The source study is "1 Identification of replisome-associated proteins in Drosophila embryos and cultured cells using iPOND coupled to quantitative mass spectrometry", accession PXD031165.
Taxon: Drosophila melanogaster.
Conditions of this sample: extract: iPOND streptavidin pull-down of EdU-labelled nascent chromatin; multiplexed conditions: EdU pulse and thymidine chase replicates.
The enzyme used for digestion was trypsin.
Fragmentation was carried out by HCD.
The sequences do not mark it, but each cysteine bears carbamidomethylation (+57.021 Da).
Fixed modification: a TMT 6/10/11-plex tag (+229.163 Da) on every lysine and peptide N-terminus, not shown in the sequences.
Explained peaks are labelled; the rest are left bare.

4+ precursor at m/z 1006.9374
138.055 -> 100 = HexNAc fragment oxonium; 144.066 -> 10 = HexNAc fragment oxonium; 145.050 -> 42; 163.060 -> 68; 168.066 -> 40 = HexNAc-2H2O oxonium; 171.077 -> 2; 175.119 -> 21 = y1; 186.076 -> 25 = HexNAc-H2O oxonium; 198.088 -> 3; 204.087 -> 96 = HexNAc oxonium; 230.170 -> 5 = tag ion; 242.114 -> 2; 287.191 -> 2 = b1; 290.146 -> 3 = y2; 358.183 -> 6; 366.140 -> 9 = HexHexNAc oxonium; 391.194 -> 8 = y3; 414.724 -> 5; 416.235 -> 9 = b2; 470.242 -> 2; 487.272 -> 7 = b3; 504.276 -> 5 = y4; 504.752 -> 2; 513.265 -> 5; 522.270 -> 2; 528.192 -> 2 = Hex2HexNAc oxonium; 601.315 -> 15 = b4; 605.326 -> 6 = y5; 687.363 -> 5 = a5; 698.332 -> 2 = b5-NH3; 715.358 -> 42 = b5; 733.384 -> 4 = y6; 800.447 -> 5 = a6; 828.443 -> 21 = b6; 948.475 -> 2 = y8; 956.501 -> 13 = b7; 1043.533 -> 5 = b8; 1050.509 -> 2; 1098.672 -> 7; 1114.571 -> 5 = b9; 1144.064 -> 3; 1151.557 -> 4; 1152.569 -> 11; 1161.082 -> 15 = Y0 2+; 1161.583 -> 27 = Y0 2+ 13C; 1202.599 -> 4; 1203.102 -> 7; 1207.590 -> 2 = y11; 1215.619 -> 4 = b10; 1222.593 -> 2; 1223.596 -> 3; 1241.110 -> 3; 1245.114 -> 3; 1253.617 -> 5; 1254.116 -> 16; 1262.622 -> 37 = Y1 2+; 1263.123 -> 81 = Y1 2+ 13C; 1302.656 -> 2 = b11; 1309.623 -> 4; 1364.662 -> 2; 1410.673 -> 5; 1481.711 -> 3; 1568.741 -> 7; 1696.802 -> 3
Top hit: GEANNLQSATSATN[Glycan:HexNAc2Hex8]QTLTDR via the M+1 peak (highly likely)
Modified residues: an N-glycan of composition HexNAc2Hex8 on N14 | Formula: C154[13C]4H264N31[15N]O88 | Theoretical neutral mass: 4022.7271 Da | From protein: Laminin subunit beta-1 (LanB1, P11046) | Position in protein: 1690-1709 | Order taken from the database: T13-N14